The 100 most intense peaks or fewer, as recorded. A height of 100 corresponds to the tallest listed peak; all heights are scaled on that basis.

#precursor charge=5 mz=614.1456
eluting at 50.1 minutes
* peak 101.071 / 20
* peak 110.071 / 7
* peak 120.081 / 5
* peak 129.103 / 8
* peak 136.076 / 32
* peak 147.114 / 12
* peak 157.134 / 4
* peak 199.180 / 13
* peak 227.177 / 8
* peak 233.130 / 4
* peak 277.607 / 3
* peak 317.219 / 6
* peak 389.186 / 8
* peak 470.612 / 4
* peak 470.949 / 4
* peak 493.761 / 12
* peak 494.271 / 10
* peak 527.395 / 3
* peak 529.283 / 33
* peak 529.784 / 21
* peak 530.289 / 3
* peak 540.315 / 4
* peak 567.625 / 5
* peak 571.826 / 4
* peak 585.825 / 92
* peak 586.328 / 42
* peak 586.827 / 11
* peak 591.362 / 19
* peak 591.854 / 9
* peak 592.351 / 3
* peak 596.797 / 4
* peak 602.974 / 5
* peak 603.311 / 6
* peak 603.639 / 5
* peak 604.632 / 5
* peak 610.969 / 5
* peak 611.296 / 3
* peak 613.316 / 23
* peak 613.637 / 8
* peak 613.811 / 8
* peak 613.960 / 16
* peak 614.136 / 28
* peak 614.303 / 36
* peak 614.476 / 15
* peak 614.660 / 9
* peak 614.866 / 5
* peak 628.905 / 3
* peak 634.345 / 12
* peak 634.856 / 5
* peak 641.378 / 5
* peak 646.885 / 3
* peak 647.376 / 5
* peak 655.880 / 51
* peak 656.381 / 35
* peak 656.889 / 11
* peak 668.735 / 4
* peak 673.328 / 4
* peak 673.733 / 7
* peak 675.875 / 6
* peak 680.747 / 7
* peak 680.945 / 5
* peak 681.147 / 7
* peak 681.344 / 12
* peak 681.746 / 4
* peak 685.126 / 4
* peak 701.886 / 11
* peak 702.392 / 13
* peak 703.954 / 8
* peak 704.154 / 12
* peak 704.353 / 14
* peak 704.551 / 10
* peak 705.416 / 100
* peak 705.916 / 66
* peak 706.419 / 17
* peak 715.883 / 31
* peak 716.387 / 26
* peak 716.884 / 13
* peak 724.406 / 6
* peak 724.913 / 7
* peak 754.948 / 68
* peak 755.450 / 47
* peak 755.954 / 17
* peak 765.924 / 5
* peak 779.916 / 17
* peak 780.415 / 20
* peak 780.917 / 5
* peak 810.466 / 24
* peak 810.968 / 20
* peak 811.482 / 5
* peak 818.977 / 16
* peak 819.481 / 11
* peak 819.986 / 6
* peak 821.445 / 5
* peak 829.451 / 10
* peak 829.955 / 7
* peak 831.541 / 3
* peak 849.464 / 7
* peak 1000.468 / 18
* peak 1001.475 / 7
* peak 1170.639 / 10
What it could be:
  VRAFLDFHALPYQVVEVNPVRRAEIK 0.90
Formula: C142H224N40O36
Monoisotopic mass: 3065.6927 Da
Error: -0.4 ppm
Cleavages seen: 12 of 25
From protein: Prostaglandin E synthase 2 (PTGES2, Q9H7Z7)
Precursor neutral mass: 3065.692 Da
Order not fixed by the main ion series: V1-D6, V17-I25
Peaks accounted for: {"101.071": "immonium Q", "110.071": "immonium H", "120.081": "immonium F", "129.103": "y1-H2O", "136.076": "immonium Y", "147.114": "y1", "470.612": "y12+++", "470.949": "y12+++ isotope", "493.761": "b8++", "529.283": "b9++", "529.784": "b9++ isotope", "530.289": "b9++ 2nd isotope", "585.825": "b10++", "586.328": "b10++ isotope", "586.827": "b10++ 2nd isotope", "591.362": "y10++", "634.345": "b11++", "655.880": "y11++", "656.381": "y11++ isotope", "702.392": "b6", "705.416": "y12++", "705.916": "y12++ isotope", "706.419": "y12++ 2nd isotope", "715.883": "b12++", "716.387": "b12++ isotope", "716.884": "b12++ 2nd isotope", "754.948": "y13++", "755.450": "y13++ isotope", "755.954": "y13++ 2nd isotope", "779.916": "b13++", "780.415": "b13++ isotope", "780.917": "b13++ 2nd isotope", "810.466": "y14-NH3++", "810.968": "y14-NH3++ isotope", "818.977": "y14++", "819.481": "y14++ isotope", "819.986": "y14++ 2nd isotope", "829.451": "b14++", "829.955": "b14++ isotope", "849.464": "b7", "1170.639": "b10"}

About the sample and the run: Organism of origin: Homo sapiens. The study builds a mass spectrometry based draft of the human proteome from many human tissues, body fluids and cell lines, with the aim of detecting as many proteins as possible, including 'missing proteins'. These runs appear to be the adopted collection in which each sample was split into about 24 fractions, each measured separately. The peptides result from digestion with trypsin. The data were collected using HCD fragmentation.